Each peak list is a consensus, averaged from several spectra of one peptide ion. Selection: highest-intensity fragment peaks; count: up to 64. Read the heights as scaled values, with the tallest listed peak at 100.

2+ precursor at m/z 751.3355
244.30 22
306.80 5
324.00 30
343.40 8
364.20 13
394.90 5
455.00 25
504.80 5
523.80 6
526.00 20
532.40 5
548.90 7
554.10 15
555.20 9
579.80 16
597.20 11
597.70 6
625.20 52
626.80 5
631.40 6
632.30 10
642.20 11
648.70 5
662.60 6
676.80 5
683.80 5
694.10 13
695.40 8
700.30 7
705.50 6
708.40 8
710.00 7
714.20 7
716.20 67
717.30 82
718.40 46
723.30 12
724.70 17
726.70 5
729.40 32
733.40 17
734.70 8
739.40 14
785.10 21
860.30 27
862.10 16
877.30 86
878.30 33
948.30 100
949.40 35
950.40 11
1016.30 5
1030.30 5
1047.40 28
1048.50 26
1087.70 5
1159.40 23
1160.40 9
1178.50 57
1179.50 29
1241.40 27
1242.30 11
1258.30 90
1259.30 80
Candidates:
- YC[Carbamidomethyl]MVAC[Carbamidomethyl]PYNVPK, probability 99%
PTMs: carbamidomethylation on C2 and carbamidomethylation on C6; Monoisotopic mass: 1500.6564 Da; Share of listed intensity explained: 67%; Cleavages seen: 7 of 11; Source protein: Hydrogenase-2 operon protein HybA (hybA, P0AAJ8); Organism: Escherichia coli
Peak annotations: 324.00 (b(2)), 455.00 (b(3)), 554.10 (b(4)), 597.20 (a(5)), 625.20 (b(5)), 700.30 (y(6)-NH3), 717.30 (y(6)), 718.40 (y(6) isotope), 785.10 (b(6)), 860.30 (y(7)-NH3), 877.30 (y(7)), 878.30 (y(7) isotope), 948.30 (y(8)), 949.40 (y(8) isotope), 1030.30 (y(9)-NH3), 1047.40 (y(9)), 1159.40 (b(9)), 1160.40 (b(9) isotope), 1178.50 (y(10)), 1179.50 (y(10) isotope), 1241.40 (b(10)-NH3), 1242.30 (b(10)-NH3 isotope), 1258.30 (b(10)), 1259.30 (b(10) isotope)

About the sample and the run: The material is from Escherichia coli. The data were collected using CID fragmentation. Low-resolution MS/MS; allow 0.5 m/z on fragment masses.